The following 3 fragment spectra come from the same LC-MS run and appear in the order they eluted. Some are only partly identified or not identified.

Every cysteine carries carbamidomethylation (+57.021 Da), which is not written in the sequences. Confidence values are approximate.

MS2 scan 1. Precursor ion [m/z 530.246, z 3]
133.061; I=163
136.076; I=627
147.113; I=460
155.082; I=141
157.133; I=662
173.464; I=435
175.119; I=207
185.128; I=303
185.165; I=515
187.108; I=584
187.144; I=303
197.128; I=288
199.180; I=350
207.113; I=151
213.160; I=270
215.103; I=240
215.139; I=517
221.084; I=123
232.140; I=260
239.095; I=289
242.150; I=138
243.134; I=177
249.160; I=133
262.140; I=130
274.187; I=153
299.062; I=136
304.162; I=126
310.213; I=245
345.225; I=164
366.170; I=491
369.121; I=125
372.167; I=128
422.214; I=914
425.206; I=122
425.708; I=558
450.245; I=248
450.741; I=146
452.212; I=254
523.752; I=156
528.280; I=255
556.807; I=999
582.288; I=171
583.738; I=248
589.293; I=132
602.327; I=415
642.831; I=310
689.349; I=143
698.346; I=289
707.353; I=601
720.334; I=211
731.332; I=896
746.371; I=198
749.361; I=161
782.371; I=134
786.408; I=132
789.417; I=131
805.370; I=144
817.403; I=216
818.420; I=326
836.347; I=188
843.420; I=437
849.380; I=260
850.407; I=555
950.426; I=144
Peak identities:
immonium Y	136.076
y1	147.113
y12 3+	452.212
b11 2+	583.738
a2	207.113
b3	372.167
Peptide: YAHMDAPGHADYIK
Confidence: 60%
Could also be: anything else 40%

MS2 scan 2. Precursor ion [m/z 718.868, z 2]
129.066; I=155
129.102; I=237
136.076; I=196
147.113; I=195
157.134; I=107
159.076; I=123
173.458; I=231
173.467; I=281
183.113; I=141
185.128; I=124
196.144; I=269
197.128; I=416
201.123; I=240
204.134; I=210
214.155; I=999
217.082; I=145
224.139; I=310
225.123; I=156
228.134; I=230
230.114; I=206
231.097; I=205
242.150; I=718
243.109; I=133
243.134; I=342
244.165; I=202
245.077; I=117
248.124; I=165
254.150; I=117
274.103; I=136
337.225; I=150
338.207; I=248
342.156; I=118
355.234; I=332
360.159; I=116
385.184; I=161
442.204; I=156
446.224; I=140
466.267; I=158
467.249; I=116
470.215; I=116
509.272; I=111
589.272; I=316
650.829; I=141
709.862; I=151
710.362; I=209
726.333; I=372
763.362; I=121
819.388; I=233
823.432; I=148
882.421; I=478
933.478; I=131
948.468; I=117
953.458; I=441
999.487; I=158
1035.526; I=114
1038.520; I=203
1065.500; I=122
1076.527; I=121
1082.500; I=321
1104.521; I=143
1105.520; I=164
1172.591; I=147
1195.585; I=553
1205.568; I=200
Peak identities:
a2	214.155
b2	242.150
y11	1195.585
y8	882.421
y9	953.458
y6	726.333
internal LE	243.134
b3	355.234
y10	1082.500
y5	589.272
b2-H2O	224.139
b3-NH3	338.207
internal AGV	228.134
parent-H2O 2+ isotope	710.362
y2-H2O	230.114
y2-NH3	231.097
y2	248.124
y3	385.184
b4-H2O	466.267
b2-NH3	225.123
y4	442.204
internal AG	129.066
parent-H2O 2+	709.862
b3-H2O	337.225
b11-NH3	1172.591
b12-NH3 2+	650.829
internal HFG	342.156
b4-NH3	467.249
internal FGHQ	470.215
b10-NH3	1035.526
Peptide: QLLEAGVHFGHQT
Confidence: 99%
Could also be: nothing close
Theoretical neutral mass: 1435.7208 Da | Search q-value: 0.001 | Cleavage: one end was not made by the enzyme

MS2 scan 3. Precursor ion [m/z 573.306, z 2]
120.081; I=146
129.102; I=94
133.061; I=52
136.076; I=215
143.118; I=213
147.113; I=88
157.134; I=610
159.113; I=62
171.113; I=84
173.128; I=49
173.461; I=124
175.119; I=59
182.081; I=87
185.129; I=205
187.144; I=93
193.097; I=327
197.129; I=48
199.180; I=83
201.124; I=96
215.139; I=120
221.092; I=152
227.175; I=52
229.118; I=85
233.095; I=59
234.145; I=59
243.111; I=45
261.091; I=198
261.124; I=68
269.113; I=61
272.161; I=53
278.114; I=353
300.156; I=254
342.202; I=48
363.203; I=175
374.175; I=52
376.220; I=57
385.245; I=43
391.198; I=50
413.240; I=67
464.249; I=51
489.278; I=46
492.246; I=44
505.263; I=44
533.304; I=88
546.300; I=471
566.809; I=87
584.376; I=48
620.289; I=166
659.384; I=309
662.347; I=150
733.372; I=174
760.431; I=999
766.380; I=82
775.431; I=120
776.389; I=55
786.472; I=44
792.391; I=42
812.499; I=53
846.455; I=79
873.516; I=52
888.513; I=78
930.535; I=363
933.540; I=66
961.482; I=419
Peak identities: no ion series assigned
Peptide: not identified

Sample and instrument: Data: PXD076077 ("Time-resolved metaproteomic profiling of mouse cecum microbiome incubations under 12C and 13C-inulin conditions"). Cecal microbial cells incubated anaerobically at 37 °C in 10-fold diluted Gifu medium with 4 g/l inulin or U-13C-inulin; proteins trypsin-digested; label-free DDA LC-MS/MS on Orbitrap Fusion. Cleavage enzyme: trypsin. Acquisition: HCD on Orbitrap Fusion.